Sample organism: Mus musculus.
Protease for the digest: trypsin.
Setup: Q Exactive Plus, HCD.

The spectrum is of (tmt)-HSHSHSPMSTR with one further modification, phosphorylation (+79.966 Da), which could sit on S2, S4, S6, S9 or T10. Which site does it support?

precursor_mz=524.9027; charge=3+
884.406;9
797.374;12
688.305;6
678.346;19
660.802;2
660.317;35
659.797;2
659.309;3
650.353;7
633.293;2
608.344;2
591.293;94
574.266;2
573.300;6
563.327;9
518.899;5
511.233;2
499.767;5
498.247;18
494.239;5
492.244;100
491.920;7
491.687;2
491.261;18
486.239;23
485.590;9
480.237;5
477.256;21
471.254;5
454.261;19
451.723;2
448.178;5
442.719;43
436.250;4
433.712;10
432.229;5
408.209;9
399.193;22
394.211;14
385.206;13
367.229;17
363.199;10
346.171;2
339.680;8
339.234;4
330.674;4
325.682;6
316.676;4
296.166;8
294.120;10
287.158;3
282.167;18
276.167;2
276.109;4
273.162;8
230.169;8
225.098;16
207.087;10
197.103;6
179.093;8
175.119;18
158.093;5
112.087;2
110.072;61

The site turns out to be S6: (tmt)-HSHSHS(ph)PMSTR. Compatible with b4++ at 339.680, b5++ at 408.209 and b4 at 678.346: S6. Not compatible: S4. Agreement with y3 at 363.199, y4 at 494.239 and y5 at 591.293 is found for S6 but not for S9. Ion evidence (b5++ at 408.209, b2 at 454.261 and b4 at 678.346) fits S6, not S2.

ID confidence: 99%
Peak identities:
* 110.072 = imm H
* 112.087 = imm R-NH3
* 158.093 = y1-NH3
* 175.119 = y1
* 197.103 = int(SH-CO)
* 207.087 = int(SH-H2O)
* 225.098 = int(SH)
* 230.169 = intact tag
* 276.167 = y2
* 287.158 = b3-H2O++
* 296.166 = b3++
* 330.674 = b4-H2O++
* 339.234 = a1
* 339.680 = b4++
* 346.171 = y3-NH3
* 363.199 = y3
* 367.229 = b1
* 399.193 = y7-H3PO4++
* 408.209 = b5++
* 436.250 = b2-H2O
* 442.719 = b6-H3PO4++
* 448.178 = y7++
* 454.261 = b2
* 492.244 = p-H3PO4+++
* 494.239 = y4
* 511.233 = y9-H3PO4++
* 518.899 = p-H2O+++
* 563.327 = a3
* 574.266 = y5-NH3
* 591.293 = y5
* 650.353 = a4
* 660.317 = y6-H3PO4
* 678.346 = b4
* 797.374 = y7-H3PO4
* 884.406 = y8-H3PO4